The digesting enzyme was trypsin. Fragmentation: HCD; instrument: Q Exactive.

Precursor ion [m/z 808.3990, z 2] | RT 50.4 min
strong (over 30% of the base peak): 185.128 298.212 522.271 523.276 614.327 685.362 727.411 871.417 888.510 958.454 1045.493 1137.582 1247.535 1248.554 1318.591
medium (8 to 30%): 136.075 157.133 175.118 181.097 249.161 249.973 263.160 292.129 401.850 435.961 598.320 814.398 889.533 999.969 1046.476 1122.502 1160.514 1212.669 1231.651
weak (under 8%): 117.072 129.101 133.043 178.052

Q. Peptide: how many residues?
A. Residues: 16.

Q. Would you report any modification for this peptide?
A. The answer is no.

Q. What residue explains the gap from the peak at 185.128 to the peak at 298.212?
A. The residue matching the gap of 113.084 is leucine or isoleucine (L/I), residue mass 113.084.

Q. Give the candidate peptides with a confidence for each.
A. LAIASDSSGEAPEVNR
Estimated probability: 99%

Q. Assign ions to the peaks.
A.
614.327: y5
1247.535: y12
185.128: b2
685.362: y6
1318.591: y13
1045.493: y10
958.454: y9
298.212: b3
871.417: y8
175.118: y1
1160.514: y11
814.398: y7
157.133: a2

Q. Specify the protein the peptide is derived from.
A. Large ribosomal subunit protein uL22m (MRPL22, P53881), residues 68 to 83.

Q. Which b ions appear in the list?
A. b2 and b3.